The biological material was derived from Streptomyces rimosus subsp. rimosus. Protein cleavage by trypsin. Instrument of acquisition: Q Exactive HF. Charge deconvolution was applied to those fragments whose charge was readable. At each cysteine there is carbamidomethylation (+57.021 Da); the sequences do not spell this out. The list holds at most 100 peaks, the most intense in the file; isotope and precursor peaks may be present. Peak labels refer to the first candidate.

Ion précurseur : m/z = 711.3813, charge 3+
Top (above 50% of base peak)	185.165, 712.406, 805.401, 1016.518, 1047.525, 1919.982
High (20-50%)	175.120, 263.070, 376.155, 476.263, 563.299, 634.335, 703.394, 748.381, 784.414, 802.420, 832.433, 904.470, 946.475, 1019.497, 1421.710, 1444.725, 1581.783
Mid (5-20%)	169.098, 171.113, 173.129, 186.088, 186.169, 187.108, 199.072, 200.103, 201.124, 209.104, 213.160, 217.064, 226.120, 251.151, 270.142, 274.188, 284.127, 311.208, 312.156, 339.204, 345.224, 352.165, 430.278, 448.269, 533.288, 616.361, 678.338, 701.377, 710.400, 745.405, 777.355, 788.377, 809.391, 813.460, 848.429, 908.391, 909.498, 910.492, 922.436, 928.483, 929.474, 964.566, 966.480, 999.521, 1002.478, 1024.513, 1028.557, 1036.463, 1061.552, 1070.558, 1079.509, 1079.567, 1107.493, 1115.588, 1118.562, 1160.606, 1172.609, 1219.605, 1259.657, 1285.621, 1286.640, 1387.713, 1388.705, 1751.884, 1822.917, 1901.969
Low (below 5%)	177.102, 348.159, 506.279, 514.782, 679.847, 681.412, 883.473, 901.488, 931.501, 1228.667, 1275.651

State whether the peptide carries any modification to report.
Modifications to report: none.

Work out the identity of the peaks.
175.120,y(1) +R
506.279,y(4) +TVM
563.299,y(5) +G
634.335,y(6) +A
748.381,y(7) +N
805.401,y(8) +G
904.470,y(9) +V
1019.497,y(10) +D
1118.562,y(11) +V
1219.605,y(12) +T
1387.713,y(14) +PA
1444.725,y(15) +G
1581.783,y(16) +H
1751.884,y(18) +GL
1822.917,y(19) +A
1919.982,y(20) +P
213.160,b(2) +VI
1228.667,b(13)
788.377,y(8)-17
1002.478,y(10)-17
1901.969,y(20)-18
185.165,a(2)
226.120,internal PAG
339.204,internal IPAG
476.263,internal PAGLH
533.288,internal PAGLHG
186.169,a(2) isotope
1388.705,y(14) isotope

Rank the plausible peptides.
VIPAGLHGPATVDVGNAGTVMR (confidence 99%)

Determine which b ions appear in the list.
b2 and b13.

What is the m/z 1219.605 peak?
That's y(12) at m/z 1219.605, in other words the last 12 residues (TVDVGNAGTVMR), charge 1+.

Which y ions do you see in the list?
y1, y4, y5, y6, y7, y8, y9, y10, y11, y12, y14, y15, y16, y18, y19 and y20.